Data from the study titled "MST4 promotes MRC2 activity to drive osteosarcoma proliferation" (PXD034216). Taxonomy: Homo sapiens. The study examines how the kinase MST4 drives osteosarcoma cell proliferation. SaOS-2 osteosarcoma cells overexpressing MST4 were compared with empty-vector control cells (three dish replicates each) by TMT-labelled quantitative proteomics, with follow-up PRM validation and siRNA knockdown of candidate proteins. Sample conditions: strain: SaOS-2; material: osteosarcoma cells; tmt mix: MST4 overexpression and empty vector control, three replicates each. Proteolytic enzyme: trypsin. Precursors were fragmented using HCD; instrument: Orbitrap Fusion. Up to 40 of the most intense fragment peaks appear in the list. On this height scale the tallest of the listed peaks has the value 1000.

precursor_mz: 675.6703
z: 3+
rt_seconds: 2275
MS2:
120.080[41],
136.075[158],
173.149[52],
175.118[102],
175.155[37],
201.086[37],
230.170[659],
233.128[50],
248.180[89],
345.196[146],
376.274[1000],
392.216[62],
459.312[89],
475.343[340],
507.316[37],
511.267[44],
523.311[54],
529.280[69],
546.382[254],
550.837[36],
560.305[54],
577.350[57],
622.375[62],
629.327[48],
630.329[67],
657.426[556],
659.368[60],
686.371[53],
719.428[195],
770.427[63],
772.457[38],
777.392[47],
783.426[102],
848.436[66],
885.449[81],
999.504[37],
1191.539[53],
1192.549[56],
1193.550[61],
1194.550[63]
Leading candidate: [+229.1629]-DPSQIDNNEPYM[+15.9949]K[+229.1629] (0.99)
Calculated mass: 2023.9927 Da
Source protein: Eukaryotic translation initiation factor 3 subunit I (EIF3I, Q13347)
Organism: Homo sapiens
Order not shown by the fragments: P2-S3, Q4-I5, N7-E9
Interpreted peaks:
- 376.274: y1 +K[+229.1629]
- 523.311: y2 +M[+15.9949]
- 686.371: y3 +Y
- 783.426: y4 +P
- 392.216: y4(2+)
- 345.196: b1 +[+229.1629]-D
- 529.280: b3 +PS
- 770.427: b5 +QI
- 885.449: b6 +D
- 459.312: y2-CH4SO
- 622.375: y3-CH4SO
- 719.428: y4-CH4SO
- 511.267: b3-H2O
- 136.075: immonium Y
- 230.170: tag ion